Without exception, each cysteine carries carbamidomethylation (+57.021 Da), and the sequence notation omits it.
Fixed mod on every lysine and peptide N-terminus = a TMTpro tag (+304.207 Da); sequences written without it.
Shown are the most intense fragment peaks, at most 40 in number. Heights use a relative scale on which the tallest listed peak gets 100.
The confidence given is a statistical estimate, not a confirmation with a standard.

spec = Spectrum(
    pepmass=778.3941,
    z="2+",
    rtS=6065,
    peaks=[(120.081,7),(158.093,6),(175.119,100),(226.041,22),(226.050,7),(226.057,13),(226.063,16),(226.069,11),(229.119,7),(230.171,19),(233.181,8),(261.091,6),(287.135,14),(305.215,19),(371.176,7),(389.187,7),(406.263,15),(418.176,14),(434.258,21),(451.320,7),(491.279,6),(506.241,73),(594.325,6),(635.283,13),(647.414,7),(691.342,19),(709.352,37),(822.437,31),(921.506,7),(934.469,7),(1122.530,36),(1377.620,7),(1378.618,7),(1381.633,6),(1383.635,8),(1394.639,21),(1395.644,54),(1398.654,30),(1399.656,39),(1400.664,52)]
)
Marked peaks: y1 +R = 175.12, y4 +AME = 506.24, y5 +E = 635.28, y8 +SIV = 934.47, y10 +GM = 1122.53, b1 +E = 434.26, b2 +G = 491.28, b4 +MS = 709.35, b5 +I = 822.44, b6 +V = 921.51, y1-17 = 158.09, y2-17 = 287.14, y3-17 = 418.18, b4-18 = 691.34, a1 = 406.26, a3 = 594.33, VE internal = 229.12, ME internal = 261.09, GMSI internal = 389.19, tag ion = 305.22
Best hit: EGMSIVEAMER
Estimated probability: 0.99
Mods: only the fixed ones | Molecular formula: C58[13C]7H111N15[15N]2O22S2 | Theoretical neutral mass: 1554.7707 Da | Mass error: +1.9 ppm | Intensity explained: 56% | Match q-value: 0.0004 | Neutral mass: 1554.774 Da | Residues the ladder does not order: A8-E10

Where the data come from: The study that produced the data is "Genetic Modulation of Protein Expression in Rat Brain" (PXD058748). The analysed material came from Rattus norvegicus. Sample details: material: whole brain. Digestion enzyme: trypsin. Instrument: Orbitrap Fusion, HCD.